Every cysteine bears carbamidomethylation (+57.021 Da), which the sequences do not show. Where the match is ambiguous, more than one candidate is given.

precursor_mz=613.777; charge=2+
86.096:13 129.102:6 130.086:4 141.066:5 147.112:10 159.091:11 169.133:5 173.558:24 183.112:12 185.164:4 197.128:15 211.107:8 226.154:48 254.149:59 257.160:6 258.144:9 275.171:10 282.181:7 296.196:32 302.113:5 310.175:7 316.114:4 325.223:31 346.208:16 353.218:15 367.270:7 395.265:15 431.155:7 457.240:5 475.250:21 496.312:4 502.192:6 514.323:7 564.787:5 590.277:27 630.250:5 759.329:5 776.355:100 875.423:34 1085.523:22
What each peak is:
86.096  imm(L/I)
129.102  y1-H2O
130.086  y1-NH3
141.066  b2-H3PO4
147.112  y1
159.091  imm(W)
254.149  b3-H3PO4
257.160  y2-H2O
258.144  y2-NH3
275.171  y2
302.113  internal WD
316.114  internal DEA
346.208  y3
353.218  b4-H3PO4
431.155  internal WDE
457.240  y4-H2O
475.250  y4
502.192  internal WDEA
564.787  p-H3PO4^2
590.277  y5
759.329  y6-NH3
776.355  y6
875.423  y7
Interpretation: AS(+79.97)LVWDEAQK (99%)
Explained intensity: 60% | Bond coverage: 7 of 9 | Neutral mass: 1225.539 Da | Order taken from the database: A1-L3

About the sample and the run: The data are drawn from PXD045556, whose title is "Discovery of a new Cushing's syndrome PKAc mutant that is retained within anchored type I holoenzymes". Organisms in this study: Escherichia coli and Homo sapiens. This study characterises a Cushing's syndrome driver mutation in the PKA catalytic subunit (PKAc W196G). These runs measure autophosphorylation of wild-type and W196G PKAc proteins purified from E. coli, comparing tryptic digests of the two forms by quantitative mass spectrometry. Sample conditions: material: purified recombinant PKA catalytic subunit; genotype: PKAc W196G; method: nano-LC C18, Orbitrap Fusion, HCD DDA.